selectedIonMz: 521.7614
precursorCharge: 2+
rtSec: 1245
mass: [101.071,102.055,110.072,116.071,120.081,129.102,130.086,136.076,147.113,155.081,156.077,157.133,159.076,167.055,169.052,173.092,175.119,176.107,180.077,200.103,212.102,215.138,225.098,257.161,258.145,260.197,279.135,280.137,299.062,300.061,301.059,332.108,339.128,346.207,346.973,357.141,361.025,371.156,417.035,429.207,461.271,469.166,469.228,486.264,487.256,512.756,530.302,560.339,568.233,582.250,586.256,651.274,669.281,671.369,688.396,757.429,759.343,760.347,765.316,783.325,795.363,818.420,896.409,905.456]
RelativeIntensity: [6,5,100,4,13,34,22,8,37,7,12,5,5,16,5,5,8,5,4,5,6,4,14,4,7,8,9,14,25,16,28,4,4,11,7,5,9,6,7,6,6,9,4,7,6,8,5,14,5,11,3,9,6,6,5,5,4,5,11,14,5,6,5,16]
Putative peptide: HSDELSNIK
Reliability: confident
Alternative assignments: none
PTMs: none | Elemental formula: C43H71N13O17 | Precursor mass error: -0.8 ppm | Share of listed intensity explained: 48% | Bond coverage: 7 of 8 | Protein match: HTH-type transcriptional regulator NsrR (nsrR, A0AAP3YFN0) | Position in protein: 21-29 | Measured neutral mass: 1041.508 Da
Peak labels:
imm. H	110.072
y1	147.113
y1-18	129.102
y1-17	130.086
y8	905.456
b7	783.325
b2	225.098
b7-18	765.316
b5	582.250
b6-18	651.274
b4	469.166
y2	260.197
precursor-18(2+)	512.756
b6	669.281
y7	818.420
y4	461.271
imm. E	102.055
b8	896.409
int. SDE	332.108

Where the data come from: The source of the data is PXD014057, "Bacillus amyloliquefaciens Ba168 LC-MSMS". Material from Bacillus amyloliquefaciens was analysed. The sample: strain: Ba168 (CGMCC 6462); material: culture supernatant proteins; medium: inorganic nitrogen medium (glucose, ammonium sulfate); time: 72 h; extract: ammonium sulfate precipitate, tryptic digest. The protease here was trypsin. Data were collected on Q Exactive.